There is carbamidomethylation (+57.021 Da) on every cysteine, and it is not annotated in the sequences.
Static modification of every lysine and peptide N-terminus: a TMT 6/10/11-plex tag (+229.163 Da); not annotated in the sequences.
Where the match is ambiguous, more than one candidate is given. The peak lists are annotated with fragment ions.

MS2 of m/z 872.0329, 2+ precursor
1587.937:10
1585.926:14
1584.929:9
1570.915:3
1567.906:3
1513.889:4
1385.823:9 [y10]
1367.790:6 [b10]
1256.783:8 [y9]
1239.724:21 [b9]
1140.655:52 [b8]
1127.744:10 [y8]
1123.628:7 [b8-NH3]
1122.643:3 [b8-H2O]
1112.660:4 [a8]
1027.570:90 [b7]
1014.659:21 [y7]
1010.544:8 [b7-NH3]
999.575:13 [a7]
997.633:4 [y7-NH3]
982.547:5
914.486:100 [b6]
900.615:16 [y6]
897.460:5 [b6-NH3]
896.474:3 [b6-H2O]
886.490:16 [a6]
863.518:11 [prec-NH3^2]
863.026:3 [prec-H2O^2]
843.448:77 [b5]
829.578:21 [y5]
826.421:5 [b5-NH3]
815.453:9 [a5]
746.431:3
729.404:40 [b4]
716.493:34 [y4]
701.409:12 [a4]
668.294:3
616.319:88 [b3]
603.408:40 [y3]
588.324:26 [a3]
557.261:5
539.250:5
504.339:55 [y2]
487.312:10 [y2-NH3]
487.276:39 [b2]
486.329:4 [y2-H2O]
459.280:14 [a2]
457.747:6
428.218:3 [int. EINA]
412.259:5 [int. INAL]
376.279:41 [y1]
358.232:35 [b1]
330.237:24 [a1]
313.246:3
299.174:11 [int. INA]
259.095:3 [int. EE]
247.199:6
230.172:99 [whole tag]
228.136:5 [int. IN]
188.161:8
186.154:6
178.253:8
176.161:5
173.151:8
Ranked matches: {"QEEINALLVQK": "near certain"}
Chemical formula: C72[13C]8H137N17[15N]2O23
Precursor mass error: +9.7 ppm
Explained intensity: 91%
Backbone bonds with an ion: 10 of 10
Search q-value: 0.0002
Protein: uroporphyrinogen-III C-methyltransferase (Dhaf_3353, B8G2M1)
Location: 67-77
Protein's organism: Desulfitobacterium hafniense
Measured neutral mass: 1742.051 Da
Order not shown by the fragments: none

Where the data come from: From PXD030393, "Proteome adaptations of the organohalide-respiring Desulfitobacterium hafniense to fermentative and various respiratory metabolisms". In terms of species, the sample is from Desulfitobacterium hafniense DCB-2. Experimental condition: strain: DCB-2; material: cells; extract: OFF-Gel peptide fraction; fraction: 02. Proteolysis was carried out with trypsin. Fragment spectra were generated by HCD and measured on Orbitrap Fusion Lumos.